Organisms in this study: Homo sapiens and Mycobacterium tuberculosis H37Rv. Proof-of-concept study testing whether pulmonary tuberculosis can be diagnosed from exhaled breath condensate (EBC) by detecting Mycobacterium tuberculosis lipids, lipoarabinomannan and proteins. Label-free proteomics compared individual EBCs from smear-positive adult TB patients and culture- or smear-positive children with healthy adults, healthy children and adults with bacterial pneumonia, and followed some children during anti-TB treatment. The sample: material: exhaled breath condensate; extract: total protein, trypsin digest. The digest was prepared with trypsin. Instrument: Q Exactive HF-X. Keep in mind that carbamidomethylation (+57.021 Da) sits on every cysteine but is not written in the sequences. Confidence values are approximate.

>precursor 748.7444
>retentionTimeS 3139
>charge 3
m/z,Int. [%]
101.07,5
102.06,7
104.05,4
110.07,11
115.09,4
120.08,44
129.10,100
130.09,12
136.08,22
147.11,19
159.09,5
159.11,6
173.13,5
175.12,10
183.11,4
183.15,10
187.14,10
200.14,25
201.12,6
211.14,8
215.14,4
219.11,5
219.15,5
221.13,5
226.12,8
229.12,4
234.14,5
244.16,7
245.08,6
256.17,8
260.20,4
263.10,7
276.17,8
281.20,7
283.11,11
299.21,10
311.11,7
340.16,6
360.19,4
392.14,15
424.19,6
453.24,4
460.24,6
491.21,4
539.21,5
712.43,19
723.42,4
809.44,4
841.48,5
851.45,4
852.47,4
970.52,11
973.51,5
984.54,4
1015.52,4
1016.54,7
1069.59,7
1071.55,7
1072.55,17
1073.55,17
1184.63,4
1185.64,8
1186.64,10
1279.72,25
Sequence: AKVFDEFKPLVEEPQNLIK, secure, 99%
Modifications: none; Elemental formula: C105H166N24O30; Calculated mass: 2243.2202 Da; Explained intensity: 56%; Backbone bonds with an ion: 11 of 18; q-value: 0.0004; Protein: Albumin (ALB, P02768); Organism: Homo sapiens; Neutral mass: 2243.211 Da; Termini: one end was not made by the enzyme; Residues whose order the peaks leave open: A1-K2, F4-K8, P9-L10, P14-Q15
Interpreted peaks: 101.07 immonium Q | 102.06 immonium E | 120.08 immonium F | 129.10 y1-H2O | 130.09 y1-NH3 | 147.11 y1 | 183.11 b2-NH3 | 187.14 y3^2+ | 200.14 b2 | 244.16 y4^2+ | 260.20 y2 | 281.20 b3-H2O | 299.21 b3 | 340.16 internal-PQN | 392.14 internal-FDE | 453.24 internal-PQNL | 491.21 internal-VFDE | 539.21 internal-FDEF | 712.43 y6 | 841.48 y7 | 970.52 y8 | 973.51 y16^2+ | 1069.59 y9 | 1279.72 y11